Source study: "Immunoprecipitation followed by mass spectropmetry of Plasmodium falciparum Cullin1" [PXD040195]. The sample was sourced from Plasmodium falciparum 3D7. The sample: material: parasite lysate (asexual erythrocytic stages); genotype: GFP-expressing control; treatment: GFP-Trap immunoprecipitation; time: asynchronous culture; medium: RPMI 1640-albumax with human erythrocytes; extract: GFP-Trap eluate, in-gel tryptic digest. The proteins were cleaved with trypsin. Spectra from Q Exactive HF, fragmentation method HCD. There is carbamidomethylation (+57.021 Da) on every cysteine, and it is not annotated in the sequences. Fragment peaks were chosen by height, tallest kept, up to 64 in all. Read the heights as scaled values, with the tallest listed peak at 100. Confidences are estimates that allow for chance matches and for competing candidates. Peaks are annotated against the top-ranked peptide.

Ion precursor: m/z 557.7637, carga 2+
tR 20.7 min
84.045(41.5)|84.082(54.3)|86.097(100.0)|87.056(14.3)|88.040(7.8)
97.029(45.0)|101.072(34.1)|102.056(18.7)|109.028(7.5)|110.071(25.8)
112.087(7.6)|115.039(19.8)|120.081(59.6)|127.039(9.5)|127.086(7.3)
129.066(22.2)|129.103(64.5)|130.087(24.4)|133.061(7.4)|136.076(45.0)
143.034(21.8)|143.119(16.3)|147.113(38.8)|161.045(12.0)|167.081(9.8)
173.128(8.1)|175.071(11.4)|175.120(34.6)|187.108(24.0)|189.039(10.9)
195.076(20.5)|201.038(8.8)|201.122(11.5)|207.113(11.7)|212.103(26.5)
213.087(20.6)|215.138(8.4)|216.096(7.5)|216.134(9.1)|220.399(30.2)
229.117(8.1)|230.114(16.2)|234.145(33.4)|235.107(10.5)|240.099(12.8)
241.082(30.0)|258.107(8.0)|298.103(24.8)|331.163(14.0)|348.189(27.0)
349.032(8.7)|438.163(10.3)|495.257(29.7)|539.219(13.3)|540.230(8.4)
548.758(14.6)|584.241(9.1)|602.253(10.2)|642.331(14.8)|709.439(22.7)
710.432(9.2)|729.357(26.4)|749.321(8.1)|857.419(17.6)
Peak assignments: 147.113: y1 +K, 234.145: y2 +S, 348.189: y3 +N, 495.257: y4 +F, 642.331: y5 +F, 729.357: y6 +S, 857.419: y8 +GA, 258.107: b2 +QE, 129.103: y1-18, 130.087: y1-17, 216.134: y2-18, 331.163: y3-17, 240.099: b2-18, 241.082: b2-17, 298.103: b3-17, 602.253: b6-18, 749.321: b7-18, 101.072: a1, 230.114: a2, 548.758: parent-18^2+, 216.096: GAS internal, 84.045: imm(E-18), 84.082: imm(K-17), 87.056: imm(N), 102.056: imm(E), 120.081: imm(F)
Peptide: QEGASFFNSK [high, 99%]
PTMs: none
Calculated mass: 1113.5091 Da
Mass error: +3.4 ppm
Backbone bonds with an ion: 7 of 9
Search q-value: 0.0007
Protein match: 40S ribosomal protein S11, putative (PF3D7_0317600, O77381)
Organism: Plasmodium falciparum
Order taken from the database: Q1-E2, G3-A4